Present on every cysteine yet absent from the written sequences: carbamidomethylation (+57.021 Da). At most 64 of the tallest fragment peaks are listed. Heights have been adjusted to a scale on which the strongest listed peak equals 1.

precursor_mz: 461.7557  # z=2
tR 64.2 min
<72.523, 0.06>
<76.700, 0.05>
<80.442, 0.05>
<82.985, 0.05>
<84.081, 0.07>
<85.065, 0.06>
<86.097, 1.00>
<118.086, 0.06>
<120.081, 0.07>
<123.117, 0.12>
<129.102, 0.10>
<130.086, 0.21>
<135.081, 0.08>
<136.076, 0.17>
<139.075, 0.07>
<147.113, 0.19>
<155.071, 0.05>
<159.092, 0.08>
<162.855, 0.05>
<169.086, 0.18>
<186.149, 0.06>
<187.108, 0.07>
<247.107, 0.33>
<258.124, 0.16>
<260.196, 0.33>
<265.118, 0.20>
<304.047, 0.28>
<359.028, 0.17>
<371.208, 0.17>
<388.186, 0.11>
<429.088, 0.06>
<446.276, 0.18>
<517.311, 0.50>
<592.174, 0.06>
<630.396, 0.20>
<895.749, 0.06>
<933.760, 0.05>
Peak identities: {"147.11": "y1+", "260.20": "y2+", "446.28": "y3+", "517.31": "y4+", "630.40": "y5+", "129.10": "y1-H2O+", "130.09": "y1-NH3+", "388.19": "b3-H2O+", "265.12": "a2+", "258.12": "AW internal", "371.21": "LAW internal", "84.08": "imm K-NH3", "86.10": "imm L/I", "136.08": "imm Y", "159.09": "imm W"}
Possible sequences: {"EYLAWLK": "99%"}
Chemical formula: C46H67N9O11
Explained intensity: 64%
Bonds covered: 5 of 6
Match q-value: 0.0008
Protein: Glycoprotein (TGME49_214790, A0A125YXQ7)
Taxon: Toxoplasma gondii
Measured neutral mass: 921.497 Da
Order not fixed by the main ion series: E1-Y2

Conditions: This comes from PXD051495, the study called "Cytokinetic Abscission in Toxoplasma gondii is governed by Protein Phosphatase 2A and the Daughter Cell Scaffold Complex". Organism of origin: Toxoplasma gondii. Digestion was done with trypsin. The data come from Q Exactive HF.